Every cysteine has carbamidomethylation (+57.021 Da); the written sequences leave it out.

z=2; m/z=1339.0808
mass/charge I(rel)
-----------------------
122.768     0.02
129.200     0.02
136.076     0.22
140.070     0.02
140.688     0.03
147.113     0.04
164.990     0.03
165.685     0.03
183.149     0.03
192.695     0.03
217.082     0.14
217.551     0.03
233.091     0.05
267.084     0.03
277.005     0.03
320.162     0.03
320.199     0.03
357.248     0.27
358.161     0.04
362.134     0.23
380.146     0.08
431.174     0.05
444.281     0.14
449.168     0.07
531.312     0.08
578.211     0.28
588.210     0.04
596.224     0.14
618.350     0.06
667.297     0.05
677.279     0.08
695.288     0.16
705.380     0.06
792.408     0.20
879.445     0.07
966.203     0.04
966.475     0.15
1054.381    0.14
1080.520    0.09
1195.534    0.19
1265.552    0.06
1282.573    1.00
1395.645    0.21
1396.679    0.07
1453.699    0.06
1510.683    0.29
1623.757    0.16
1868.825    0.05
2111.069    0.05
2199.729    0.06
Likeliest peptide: DTYSEVDDELDISDNSSSSSSSPLK, probability 0.99
Elemental formula: C108H169N27O52 | Calculated monoisotopic mass: 2676.1410 Da | Intensity explained: 86% | Bond coverage: 19 of 24 | Protein: Serine/threonine-protein kinase Nek10 (NEK10, Q6ZWH5) | Position in protein: 897-921 | Organism: Homo sapiens | Observed mass: 2676.147 Da
Fragment assignments: 147.113: y_1, 357.248: y_3, 444.281: y_4, 531.312: y_5, 618.350: y_6, 705.380: y_7, 792.408: y_8, 879.445: y_9, 966.475: y_10, 1080.520: y_11, 1195.534: y_12, 1282.573: y_13, 1395.645: y_14, 1510.683: y_15, 1623.757: y_16, 217.082: b_2, 380.146: b_3, 596.224: b_5, 695.288: b_6, 1054.381: b_9, 1265.552: y_13-NH3, 362.134: b_3-H2O, 449.168: b_4-H2O, 578.211: b_5-H2O, 677.279: b_6-H2O, 667.297: a_6, 358.161: DEL internal, 431.174: SEVD internal, 136.076: Imm-Y

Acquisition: The sample under study is from Homo sapiens. Proteins were subjected to digestion with trypsin. Fragmented using HCD.